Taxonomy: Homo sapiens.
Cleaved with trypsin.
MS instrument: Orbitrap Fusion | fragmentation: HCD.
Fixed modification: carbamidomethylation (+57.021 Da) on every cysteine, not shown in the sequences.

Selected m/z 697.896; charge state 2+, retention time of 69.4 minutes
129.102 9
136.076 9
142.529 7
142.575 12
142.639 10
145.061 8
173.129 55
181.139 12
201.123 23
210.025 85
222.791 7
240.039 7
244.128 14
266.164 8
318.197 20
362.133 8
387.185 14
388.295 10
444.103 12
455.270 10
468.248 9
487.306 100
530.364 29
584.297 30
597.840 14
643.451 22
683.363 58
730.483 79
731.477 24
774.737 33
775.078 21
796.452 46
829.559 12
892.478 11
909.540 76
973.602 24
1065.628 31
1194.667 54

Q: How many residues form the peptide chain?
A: The peptide has 12 residues.

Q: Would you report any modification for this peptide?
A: Yes. Modification entry: a heavy SILAC label on R12.

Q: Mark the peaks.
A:
181.139: y1 +R[Label:13C(6)]
318.197: y2 +H
584.297: y4 +HE
683.363: y5 +V
796.452: y6 +I
909.540: y7 +L
455.270: y7++
1065.628: y9 +GV
1194.667: y10 +E
597.840: y10++
201.123: b2 +TV
387.185: b4 +EG
468.248: b5-H2O
173.129: a2

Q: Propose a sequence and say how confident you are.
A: TVEGVLIVHEHR[Label:13C(6)] [secure, 99%]

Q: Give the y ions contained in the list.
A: y1, y2, y4, y5, y6, y7, y9 and y10.

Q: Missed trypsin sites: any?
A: No, none.